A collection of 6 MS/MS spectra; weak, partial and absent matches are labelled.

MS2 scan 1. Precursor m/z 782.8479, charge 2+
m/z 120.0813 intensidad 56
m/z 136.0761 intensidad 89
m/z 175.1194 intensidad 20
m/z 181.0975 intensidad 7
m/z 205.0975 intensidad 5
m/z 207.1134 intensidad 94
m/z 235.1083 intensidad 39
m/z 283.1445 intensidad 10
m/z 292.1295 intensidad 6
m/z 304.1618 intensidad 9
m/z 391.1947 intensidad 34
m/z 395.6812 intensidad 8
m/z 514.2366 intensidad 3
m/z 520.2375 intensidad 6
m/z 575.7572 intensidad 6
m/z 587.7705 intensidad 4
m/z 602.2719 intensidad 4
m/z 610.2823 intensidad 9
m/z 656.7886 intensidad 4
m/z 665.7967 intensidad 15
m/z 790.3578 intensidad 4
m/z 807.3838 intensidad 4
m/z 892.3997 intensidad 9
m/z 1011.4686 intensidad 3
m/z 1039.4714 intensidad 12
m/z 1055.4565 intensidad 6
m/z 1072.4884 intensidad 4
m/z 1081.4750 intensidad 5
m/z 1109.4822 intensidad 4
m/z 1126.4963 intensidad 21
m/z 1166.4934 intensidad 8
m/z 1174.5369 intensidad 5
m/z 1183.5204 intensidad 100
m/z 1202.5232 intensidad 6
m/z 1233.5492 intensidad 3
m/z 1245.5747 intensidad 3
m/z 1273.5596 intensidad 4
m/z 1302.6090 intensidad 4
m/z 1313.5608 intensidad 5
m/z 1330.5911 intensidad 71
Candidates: no confident match

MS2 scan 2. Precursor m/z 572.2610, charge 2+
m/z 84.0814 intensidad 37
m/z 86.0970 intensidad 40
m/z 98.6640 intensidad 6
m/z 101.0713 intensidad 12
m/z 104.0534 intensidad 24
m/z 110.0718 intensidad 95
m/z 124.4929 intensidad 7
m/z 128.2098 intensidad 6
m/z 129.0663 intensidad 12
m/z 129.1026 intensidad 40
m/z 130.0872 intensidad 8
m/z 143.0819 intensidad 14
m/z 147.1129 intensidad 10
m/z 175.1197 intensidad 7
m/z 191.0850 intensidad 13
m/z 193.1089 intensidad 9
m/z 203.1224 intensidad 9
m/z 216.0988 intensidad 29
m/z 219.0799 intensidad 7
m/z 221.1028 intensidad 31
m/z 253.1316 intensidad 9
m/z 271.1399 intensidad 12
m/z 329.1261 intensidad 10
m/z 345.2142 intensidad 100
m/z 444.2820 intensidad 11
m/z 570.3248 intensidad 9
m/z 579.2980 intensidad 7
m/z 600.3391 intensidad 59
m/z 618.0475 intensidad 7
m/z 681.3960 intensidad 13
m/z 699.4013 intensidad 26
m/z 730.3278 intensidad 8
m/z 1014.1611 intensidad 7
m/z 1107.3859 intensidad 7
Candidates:
  AGSMVS[Phospho]SVPTK | low
  AGSMVSS[Phospho]VPTK | low
The site of the modification is ambiguous.
Explained peaks, assuming the first: 147.1129 y1, 345.2142 y3, 444.2820 y4, 129.0663 b2, 216.0988 b3, 129.1026 y1-H2O, 130.0872 y1-NH3, 600.3391 y6-H3PO4, 699.4013 y7-H3PO4, 329.1261 b4-H2O, 101.0713 a2, 191.0850 int. SM-CO, 219.0799 int. SM, 84.0814 imm. K-NH3, 104.0534 imm. M

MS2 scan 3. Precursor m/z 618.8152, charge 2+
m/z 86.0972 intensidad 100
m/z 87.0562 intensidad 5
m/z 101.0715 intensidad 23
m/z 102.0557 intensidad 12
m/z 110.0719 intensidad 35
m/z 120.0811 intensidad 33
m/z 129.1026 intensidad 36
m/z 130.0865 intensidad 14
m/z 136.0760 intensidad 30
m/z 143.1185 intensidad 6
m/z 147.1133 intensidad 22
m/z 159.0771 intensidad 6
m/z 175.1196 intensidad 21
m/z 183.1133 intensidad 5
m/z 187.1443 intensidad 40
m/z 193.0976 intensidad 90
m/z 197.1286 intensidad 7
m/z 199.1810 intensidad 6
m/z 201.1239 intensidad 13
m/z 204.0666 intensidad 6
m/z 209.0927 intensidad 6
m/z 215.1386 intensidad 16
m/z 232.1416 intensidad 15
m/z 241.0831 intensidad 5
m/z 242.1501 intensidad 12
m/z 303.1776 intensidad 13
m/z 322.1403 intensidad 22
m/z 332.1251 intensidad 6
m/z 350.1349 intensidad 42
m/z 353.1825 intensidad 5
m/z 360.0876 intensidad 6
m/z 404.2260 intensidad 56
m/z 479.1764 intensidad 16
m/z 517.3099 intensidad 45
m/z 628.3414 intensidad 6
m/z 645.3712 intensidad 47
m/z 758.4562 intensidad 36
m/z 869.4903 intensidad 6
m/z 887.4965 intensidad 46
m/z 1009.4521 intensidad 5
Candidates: unidentified

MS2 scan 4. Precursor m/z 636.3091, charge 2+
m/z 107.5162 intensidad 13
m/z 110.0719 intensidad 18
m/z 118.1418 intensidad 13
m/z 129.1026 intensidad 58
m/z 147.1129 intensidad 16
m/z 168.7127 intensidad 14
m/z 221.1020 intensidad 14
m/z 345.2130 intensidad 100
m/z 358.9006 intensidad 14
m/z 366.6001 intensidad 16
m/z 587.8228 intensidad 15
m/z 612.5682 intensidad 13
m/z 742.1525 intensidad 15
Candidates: unassigned

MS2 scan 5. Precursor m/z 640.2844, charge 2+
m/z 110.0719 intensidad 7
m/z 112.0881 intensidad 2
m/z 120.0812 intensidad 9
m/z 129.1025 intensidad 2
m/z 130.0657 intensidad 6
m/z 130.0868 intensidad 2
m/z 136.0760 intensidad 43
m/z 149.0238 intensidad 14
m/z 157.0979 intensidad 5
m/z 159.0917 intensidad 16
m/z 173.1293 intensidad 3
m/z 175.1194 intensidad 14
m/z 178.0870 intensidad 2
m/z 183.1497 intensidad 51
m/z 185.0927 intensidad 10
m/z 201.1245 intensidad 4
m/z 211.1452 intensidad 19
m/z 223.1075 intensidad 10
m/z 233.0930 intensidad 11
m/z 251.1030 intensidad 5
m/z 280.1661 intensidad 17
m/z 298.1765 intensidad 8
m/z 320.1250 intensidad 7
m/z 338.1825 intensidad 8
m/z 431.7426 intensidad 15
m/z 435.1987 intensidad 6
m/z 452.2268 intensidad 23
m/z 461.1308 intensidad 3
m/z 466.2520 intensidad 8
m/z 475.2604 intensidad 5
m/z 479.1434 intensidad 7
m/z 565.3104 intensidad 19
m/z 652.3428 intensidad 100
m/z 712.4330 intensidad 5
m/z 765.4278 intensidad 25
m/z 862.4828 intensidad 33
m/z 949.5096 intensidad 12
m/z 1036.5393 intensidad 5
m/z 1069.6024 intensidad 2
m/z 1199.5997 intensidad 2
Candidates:
  YSS[Phospho]PISINYR | low
  YS[Phospho]SPISINYR | low
The site of the modification is ambiguous.
Explained peaks, assuming the first: 175.1194 y1, 338.1825 y2, 452.2268 y3, 565.3104 y4, 652.3428 y5, 765.4278 y6, 862.4828 y7, 431.7426 y7++, 251.1030 b2, 435.1987 y3-NH3, 466.2520 y8-H3PO4++, 233.0930 b2-H2O, 320.1250 b3-H3PO4, 223.1075 a2, 173.1293 int. IS-CO, 183.1497 int. PI-CO, 201.1245 int. IS, 211.1452 int. PI, 280.1661 int. PIS-H2O, 298.1765 int. PIS, 112.0881 imm. R-NH3, 136.0760 imm. Y

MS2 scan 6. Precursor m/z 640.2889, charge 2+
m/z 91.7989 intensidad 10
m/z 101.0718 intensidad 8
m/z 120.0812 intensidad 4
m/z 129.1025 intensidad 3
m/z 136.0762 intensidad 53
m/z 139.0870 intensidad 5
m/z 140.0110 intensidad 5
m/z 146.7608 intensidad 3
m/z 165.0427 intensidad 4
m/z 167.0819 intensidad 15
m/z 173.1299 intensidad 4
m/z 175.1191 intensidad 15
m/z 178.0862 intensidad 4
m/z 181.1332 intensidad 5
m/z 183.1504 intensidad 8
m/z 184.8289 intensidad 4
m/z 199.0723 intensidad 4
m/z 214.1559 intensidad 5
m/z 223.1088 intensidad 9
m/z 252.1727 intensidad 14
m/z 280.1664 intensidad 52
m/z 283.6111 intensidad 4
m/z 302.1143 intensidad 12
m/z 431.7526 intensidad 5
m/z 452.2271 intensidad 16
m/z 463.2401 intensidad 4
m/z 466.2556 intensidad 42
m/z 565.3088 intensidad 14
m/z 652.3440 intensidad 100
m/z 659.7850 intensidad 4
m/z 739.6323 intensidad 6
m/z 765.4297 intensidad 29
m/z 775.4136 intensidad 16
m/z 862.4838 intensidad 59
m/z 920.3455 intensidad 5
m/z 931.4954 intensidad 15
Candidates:
  YSS[Phospho]PISINYR | high
Explained peaks: 175.1191 y1, 452.2271 y3, 565.3088 y4, 652.3440 y5, 765.4297 y6, 862.4838 y7, 931.4954 y8-H3PO4, 466.2556 y8-H3PO4++, 223.1088 a2, 136.0762 imm. Y

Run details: In terms of species, the sample is from Homo sapiens. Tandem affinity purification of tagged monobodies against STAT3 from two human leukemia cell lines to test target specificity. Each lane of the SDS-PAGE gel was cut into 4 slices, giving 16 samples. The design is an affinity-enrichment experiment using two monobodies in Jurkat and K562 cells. MS/MS acquired on Q Exactive.